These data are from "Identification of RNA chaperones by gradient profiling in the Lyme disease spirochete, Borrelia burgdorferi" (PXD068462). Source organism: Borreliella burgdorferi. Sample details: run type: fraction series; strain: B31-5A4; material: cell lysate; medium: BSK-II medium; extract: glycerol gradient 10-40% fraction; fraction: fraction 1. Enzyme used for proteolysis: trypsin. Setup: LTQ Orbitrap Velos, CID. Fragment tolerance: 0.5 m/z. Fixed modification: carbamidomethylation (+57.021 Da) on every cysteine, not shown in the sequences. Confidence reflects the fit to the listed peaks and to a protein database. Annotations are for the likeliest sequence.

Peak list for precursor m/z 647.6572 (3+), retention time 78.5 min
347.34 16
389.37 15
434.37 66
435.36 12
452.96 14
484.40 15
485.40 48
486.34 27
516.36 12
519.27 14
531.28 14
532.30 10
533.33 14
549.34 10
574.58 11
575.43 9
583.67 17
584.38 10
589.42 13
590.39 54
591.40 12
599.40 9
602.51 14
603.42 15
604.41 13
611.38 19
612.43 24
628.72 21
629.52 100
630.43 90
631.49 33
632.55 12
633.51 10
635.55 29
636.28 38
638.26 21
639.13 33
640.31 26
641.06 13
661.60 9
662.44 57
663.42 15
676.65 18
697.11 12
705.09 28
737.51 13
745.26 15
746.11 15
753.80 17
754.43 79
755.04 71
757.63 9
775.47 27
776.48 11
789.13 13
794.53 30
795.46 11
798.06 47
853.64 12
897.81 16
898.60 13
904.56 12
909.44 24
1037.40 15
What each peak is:
b14 2+: 754.43
y4: 434.37
b6: 662.44
y6: 590.39
b15 2+: 798.06
y8: 794.53
b13 2+: 705.09
b7: 775.47
y9: 909.44
b12 2+: 676.65
y3: 347.34
b6 iso1: 663.42
y5: 533.33
y10 2+: 519.27
b5-H2O: 531.28
b15-H2O 2+: 789.13
y7: 737.51
y13 2+: 697.11
y5-NH3: 516.36
b16-H2O 2+: 853.64
b8: 904.56
y6 iso1: 591.40
y4 iso1: 435.36
y8 iso1: 795.46
b10 2+: 574.58
b5: 549.34
Ranking: {"QSVAYILEQN(deam)GFGVSEAK": "95%"}
Formula: C86H133N21O30
Explained intensity: 42%
Bonds covered: 11 of 17
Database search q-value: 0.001
Taxon: Borreliella burgdorferi
Order not fixed by the main ion series: Q1-Y5, E16-K18